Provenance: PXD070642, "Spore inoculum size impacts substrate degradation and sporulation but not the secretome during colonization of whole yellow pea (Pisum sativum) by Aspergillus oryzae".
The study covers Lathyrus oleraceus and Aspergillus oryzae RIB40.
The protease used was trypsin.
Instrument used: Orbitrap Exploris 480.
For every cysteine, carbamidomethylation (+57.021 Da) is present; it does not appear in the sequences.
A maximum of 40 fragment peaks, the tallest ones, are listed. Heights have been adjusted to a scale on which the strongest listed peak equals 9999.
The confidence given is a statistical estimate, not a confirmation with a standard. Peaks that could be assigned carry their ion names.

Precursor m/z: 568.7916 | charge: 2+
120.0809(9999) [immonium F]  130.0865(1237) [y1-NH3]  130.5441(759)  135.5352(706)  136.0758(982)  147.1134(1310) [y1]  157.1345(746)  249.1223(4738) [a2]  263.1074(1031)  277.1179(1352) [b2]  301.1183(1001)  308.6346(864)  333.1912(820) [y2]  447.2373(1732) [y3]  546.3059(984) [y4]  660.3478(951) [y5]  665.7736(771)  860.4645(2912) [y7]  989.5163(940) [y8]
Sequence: FESLNVNWK - near certain
Elemental formula: C53H77N13O15
Taxon: Aspergillus oryzae